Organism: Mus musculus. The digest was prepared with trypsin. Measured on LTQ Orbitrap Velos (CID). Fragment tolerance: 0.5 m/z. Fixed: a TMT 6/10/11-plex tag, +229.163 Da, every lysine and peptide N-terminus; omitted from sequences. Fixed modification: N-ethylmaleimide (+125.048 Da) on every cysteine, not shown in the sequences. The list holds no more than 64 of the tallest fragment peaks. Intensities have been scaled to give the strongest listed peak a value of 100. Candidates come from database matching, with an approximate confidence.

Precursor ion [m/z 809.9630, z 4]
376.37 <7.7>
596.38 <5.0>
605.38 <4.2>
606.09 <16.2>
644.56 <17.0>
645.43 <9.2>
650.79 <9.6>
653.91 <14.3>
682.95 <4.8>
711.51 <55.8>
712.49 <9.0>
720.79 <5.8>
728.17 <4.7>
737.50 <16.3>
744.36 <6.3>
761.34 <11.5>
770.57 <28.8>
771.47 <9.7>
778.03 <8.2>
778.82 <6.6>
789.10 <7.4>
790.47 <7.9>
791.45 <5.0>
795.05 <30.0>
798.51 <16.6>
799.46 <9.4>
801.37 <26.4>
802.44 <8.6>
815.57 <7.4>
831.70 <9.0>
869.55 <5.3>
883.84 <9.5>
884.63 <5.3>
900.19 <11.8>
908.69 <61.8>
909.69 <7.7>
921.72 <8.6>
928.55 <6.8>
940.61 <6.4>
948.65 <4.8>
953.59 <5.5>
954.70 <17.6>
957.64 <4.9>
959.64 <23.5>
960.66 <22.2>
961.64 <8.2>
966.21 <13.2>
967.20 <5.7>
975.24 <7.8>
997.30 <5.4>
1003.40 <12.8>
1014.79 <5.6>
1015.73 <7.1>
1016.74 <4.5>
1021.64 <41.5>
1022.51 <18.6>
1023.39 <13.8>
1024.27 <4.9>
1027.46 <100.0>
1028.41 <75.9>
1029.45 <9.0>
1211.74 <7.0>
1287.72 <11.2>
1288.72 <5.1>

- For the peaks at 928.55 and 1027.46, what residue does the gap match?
  The gap comes to 98.91. The residue that fits is valine (V), residue mass 99.07.

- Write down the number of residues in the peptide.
  Peptide length = 23 residues.

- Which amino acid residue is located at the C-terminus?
  Lysine [K].

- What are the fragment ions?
  376.37 -> y1, 606.09 -> y12^3, 644.56 -> y9^2 or y13^3, 650.79 -> b14^3, 653.91 -> b10^2, 711.51 -> b11^2, 737.50 -> b16^3, 744.36 -> b5, 770.57 -> b17^3, 798.51 -> y5-17, 799.46 -> y5-17 M+1, 801.37 -> b6, 802.44 -> b6 M+1, 815.57 -> y5, 883.84 -> y20^3, 908.69 -> y12^2, 921.72 -> y21^3, 928.55 -> y6, 954.70 -> b22^3, 959.64 -> y22^3, 966.21 -> y13^2, 1027.46 -> y7, 1028.41 -> y7 M+1, 1211.74 -> b18^2, 1287.72 -> y9, 1288.72 -> y9 M+1

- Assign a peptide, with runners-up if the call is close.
  MNLGVGAYRDDNGKPYVLPSVRK (confidence 99%)

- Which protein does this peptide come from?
  Aspartate aminotransferase, mitochondrial (Got2, P05202), residues 60 to 82.

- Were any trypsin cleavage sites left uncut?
  Total missed: 2 (after R9 and R22).

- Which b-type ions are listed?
  b5, b6, b10, b11, b14, b16, b17, b18 and b22.